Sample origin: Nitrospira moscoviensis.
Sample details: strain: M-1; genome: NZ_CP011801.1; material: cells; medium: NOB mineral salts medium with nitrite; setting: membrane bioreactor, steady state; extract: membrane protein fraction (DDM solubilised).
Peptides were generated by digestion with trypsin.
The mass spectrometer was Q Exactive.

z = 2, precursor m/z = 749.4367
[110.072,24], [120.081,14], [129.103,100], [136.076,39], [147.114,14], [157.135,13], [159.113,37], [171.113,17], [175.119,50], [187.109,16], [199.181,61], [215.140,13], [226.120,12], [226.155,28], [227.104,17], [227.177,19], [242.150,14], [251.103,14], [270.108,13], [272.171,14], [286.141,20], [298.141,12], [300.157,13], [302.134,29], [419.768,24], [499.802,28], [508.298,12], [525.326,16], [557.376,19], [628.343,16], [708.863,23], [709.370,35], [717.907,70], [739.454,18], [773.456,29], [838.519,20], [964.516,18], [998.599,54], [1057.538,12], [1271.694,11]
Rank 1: LIGTDPKTDIAVVR - fairly high
Molecular formula: C66H116N18O21
Theoretical neutral mass: 1496.8562 Da
Error: +1.7 ppm
Bonds covered: 5 of 13
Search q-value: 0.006
From protein: Putative periplasmic serine endoprotease DegP-like (NITMOv2_3472, A0A0K2GG75)
Position in protein: 172-185
Stretches of unproven order: G3-D5, P6-K7, T8-D9, I10-V13
Fragment matches:
[110.072,24] ?, [120.081,14] ?, [129.103,100] ?, [136.076,39] ?, [147.114,14] ?, [157.135,13] ?, [159.113,37] ?, [171.113,17] ?, [175.119,50] y1, [187.109,16] ?, [199.181,61] a2, [215.140,13] ?, [226.120,12] ?, [226.155,28] ?, [227.104,17] ?, [227.177,19] b2, [242.150,14] ?, [251.103,14] ?, [270.108,13] ?, [272.171,14] ?, [286.141,20] ?, [298.141,12] ?, [300.157,13] internal DIA, [302.134,29] ?, [419.768,24] ?, [499.802,28] y9^2, [508.298,12] ?, [525.326,16] ?, [557.376,19] y5, [628.343,16] ?, [708.863,23] ?, [709.370,35] ?, [717.907,70] ?, [739.454,18] ?, [773.456,29] y7, [838.519,20] ?, [964.516,18] ?, [998.599,54] y9, [1057.538,12] ?, [1271.694,11] y12